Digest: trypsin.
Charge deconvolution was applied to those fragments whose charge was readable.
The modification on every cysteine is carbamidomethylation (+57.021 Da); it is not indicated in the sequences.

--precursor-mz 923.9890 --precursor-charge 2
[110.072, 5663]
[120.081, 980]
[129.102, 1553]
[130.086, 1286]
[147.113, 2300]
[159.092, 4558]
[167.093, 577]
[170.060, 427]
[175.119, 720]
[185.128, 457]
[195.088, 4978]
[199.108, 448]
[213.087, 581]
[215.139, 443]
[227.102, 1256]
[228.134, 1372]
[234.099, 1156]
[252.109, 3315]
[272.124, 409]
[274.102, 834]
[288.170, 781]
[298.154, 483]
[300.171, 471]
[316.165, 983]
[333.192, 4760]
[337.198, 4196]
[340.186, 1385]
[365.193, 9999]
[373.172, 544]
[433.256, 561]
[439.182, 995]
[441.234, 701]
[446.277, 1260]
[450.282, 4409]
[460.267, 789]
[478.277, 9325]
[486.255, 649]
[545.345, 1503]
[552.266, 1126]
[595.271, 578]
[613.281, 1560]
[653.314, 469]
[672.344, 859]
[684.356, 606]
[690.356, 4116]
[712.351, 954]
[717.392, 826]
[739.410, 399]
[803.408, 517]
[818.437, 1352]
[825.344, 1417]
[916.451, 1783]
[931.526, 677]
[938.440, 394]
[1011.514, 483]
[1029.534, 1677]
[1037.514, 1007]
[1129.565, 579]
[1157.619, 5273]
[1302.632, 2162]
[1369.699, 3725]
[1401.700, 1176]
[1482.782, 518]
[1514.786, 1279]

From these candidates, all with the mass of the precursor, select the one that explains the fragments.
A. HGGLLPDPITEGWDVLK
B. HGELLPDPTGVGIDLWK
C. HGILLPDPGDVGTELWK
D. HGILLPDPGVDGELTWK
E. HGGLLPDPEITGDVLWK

HGGLLPDPEITGDVLWK, choice E. Matching the b and y ions to the spectrum gives 10 for A, 6 for B, 6 for C, 4 for D and 20 for E.

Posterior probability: 99%
Fragment ions: 147.113 = y1; 333.192 = y2; 446.277 = y3; 545.345 = y4; 717.392 = y6; 818.437 = y7; 931.526 = y8; 1157.619 = y10; 1369.699 = y12; 1482.782 = y13; 195.088 = b2; 252.109 = b3; 365.193 = b4; 478.277 = b5; 690.356 = b7; 916.451 = b9; 1029.534 = b10; 1302.632 = b13; 1401.700 = b14; 1514.786 = b15; 129.102 = y1-H2O; 130.086 = y1-NH3; 316.165 = y2-NH3; 234.099 = b3-H2O; 460.267 = b5-H2O; 672.344 = b7-H2O; 167.093 = a2; 337.198 = a4; 450.282 = a5; 199.108 = int. PE-CO; 213.087 = int. PD; 215.139 = int. IT; 227.102 = int. PE; 228.134 = int. GGL; 272.124 = int. GDV; 274.102 = int. TGD; 300.171 = int. LW; 340.186 = int. PEI; 373.172 = int. TGDV; 439.182 = int. PDPE; 441.234 = int. PEIT; 552.266 = int. PDPEI; 613.281 = int. PEITGD; 653.314 = int. PDPEIT; 110.072 = immonium H; 159.092 = immonium W